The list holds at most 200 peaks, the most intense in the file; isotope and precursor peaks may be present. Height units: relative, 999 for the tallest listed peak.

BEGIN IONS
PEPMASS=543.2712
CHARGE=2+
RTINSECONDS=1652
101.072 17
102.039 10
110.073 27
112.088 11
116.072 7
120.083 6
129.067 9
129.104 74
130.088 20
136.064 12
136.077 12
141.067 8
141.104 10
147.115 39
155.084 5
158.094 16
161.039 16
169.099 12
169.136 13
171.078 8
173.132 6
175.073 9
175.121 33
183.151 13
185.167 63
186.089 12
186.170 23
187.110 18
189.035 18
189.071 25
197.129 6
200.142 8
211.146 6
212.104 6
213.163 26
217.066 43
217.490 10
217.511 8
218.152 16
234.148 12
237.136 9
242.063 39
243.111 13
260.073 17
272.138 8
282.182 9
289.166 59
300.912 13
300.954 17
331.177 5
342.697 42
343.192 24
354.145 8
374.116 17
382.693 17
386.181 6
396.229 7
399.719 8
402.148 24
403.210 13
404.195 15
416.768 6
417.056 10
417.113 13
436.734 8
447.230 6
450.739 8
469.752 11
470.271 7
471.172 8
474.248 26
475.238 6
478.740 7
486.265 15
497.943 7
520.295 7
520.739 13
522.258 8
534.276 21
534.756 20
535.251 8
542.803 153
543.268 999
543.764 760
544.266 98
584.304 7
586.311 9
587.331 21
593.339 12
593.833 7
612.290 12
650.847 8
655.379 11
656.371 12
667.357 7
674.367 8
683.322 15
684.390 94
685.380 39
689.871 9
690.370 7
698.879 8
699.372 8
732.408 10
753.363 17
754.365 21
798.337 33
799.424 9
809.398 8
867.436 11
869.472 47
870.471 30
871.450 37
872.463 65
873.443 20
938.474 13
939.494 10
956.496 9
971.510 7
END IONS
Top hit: M(+15.99)S(-18.01)ANPIANGGR
Confidence in the match: 90%
Formula: C43H72N16O15S; Precursor error: +17.9 ppm; Matched intensity: 62%; Bonds covered: 9 of 10
Peak labels:
* 175.121 = y1 +R
* 289.166 = y3 +GG
* 403.210 = y4 +N
* 474.248 = y5 +A
* 587.331 = y6 +I
* 684.390 = y7 +P
* 342.697 = y7^2
* 399.719 = y8^2 +N
* 869.472 = y9 +A
* 469.752 = y10^2 +S(-18.01)
* 217.066 = b2 +M(+15.99)S(-18.01)
* 402.148 = b4 +AN
* 612.290 = b6 +PI
* 683.322 = b7 +A
* 158.094 = y1-NH3
* 272.138 = y3-NH3
* 386.181 = y4-NH3
* 667.357 = y7-NH3
* 189.071 = a2
* 534.756 = prec-NH3^2
* 543.268 = prec^2
* 243.111 = internal-ANG
* 396.229 = internal-ANPI
* 112.088 = Imm-R-NH3
* 543.764 = prec^2 M+1
* 544.266 = prec^2 M+2
* 870.471 = y9 M+1

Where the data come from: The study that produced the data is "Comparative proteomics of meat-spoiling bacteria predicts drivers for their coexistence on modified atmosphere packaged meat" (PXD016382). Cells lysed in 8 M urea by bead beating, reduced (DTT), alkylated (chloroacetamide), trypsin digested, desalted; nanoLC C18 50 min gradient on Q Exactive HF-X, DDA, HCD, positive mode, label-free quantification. Recorded for this sample: material: bacterial cells; medium: meat simulation medium; time: exponential growth phase. Digestion enzyme: trypsin. Instrument: Q Exactive HF-X; fragmentation: HCD.